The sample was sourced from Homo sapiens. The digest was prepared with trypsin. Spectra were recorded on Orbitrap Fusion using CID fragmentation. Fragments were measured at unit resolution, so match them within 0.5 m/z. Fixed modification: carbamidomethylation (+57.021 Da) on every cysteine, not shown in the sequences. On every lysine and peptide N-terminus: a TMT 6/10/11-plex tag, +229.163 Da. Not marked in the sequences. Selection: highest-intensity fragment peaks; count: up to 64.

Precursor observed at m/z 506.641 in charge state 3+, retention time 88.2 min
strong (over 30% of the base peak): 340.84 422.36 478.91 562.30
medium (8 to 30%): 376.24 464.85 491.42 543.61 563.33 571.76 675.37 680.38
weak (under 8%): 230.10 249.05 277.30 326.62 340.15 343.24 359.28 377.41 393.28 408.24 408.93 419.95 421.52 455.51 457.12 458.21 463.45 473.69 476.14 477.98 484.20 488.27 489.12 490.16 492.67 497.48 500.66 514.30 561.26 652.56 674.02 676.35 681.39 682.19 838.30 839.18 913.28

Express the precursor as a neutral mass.
1516.901 Da, where the mass equals 3 times (m/z − 1.00728).

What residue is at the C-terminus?
K = lysine.

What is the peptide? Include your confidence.
SILHYIADK, very high

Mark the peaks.
y1: 376.24
y2: 491.42
y3: 562.30
y4: 675.37
y5 2+: 419.95
y6 2+: 488.27
b4: 680.38
b4 2+: 340.84
b5 2+: 422.36
b6 2+: 478.91
b7 2+: 514.30
b8 2+: 571.76
y3 iso1: 563.33
y4 iso1: 676.35
b4 iso1: 681.39

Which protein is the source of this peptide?
Glutathione S-transferase A4 (GSTA4, O15217), residues 70 to 78.